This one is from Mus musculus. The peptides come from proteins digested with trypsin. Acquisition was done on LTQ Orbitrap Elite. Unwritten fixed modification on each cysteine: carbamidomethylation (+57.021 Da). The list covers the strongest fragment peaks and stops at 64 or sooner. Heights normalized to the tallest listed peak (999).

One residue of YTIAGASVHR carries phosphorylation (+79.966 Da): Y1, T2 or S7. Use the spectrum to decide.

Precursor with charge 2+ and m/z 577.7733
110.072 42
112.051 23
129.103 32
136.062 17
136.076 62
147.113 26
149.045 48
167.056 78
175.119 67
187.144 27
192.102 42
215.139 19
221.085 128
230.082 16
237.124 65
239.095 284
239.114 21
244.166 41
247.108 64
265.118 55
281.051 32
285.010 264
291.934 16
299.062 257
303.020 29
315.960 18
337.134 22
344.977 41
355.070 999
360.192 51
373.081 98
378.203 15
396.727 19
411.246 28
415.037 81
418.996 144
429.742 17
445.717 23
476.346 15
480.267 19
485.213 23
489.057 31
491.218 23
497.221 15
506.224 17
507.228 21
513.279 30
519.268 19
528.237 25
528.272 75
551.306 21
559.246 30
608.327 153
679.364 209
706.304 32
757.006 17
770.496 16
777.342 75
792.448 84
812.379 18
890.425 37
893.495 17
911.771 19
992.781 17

Site = S7; peptide = YTIAGAS[+79.9663]VHR. Judged by b2 at 265.118, y7 at 777.342 and y8 at 890.425, the fit is to S7 and not to T2. For b2 at 265.118, y7 at 777.342 and y8 at 890.425, S7 gives a match and placement on Y1 gives none.

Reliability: very strong
Peak identities: y7-H3PO4 at 679.364; y6-H3PO4 at 608.327; y8-H3PO4 at 792.448; y7 at 777.342; y1 at 175.119; a2 at 237.124; b2-H2O at 247.108; imm(Y) at 136.076; b2 at 265.118; b3-H2O at 360.192; imm(H) at 110.072; y8 at 890.425; y6 at 706.304; y3 at 411.246; y8^2 at 445.717; y5-H3PO4 at 551.306; y8-H3PO4^2 at 396.727; y4-H3PO4 at 480.267; y9-H3PO4 at 893.495; b3 at 378.203